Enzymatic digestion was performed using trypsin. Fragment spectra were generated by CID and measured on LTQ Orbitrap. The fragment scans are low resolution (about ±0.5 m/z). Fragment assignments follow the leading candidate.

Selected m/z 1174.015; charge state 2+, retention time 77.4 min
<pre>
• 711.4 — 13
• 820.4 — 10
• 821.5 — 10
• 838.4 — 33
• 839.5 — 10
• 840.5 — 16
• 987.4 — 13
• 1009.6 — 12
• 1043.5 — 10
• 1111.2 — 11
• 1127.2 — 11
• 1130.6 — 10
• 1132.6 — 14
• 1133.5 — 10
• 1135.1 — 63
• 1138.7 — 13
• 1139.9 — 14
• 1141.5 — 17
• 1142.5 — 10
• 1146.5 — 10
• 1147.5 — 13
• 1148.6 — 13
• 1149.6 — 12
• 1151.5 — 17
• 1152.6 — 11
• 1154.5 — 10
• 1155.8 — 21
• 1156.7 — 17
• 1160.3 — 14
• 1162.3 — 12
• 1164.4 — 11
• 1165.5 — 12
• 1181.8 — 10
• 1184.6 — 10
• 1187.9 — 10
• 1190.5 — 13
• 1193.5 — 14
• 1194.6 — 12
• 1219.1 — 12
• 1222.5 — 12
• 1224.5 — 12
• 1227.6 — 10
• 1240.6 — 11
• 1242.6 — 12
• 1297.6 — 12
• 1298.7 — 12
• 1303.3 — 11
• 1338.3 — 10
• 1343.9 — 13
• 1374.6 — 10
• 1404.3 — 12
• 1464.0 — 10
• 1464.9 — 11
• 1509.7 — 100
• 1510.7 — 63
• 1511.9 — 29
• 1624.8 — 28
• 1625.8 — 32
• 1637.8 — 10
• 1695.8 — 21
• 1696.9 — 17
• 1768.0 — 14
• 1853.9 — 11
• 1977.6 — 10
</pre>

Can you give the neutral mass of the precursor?
In daltons, 2346.015, from (m/z − 1.00728) × 2.

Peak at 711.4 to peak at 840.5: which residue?
The gap amounts to 129.1; the matching residue is glutamate (E) at residue mass 129.0.

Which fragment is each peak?
mz,ion
711.4,y5
840.5,y6 +E
987.4,y7 +F
1297.6,y10 +NPV
1509.7,y12 +PD
1624.8,y13 +D
1695.8,y14 +A
1853.9,y16 +SA
1130.6,y19^2 +DQY
838.4,b8
1164.4,b11 +PDN
820.4,b8-H2O
1146.5,b11-H2O
1147.5,b11-NH3
839.5,b8 isotope
1298.7,y10 isotope
1510.7,y12 isotope
1625.8,y13 isotope
1696.9,y14 isotope

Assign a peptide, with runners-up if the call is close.
SDQYSAADPDNPVFEMLYER 99%

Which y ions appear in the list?
y5, y6, y7, y10, y12, y13, y14, y16 and y19.

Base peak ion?
That's y12 at m/z 1509.7, in other words the last 12 residues (PDNPVFEMLYER), charge 1+.

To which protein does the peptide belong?
Vacuolar protein sorting 13D (Vps13d, B1ART2), residues 597 to 616.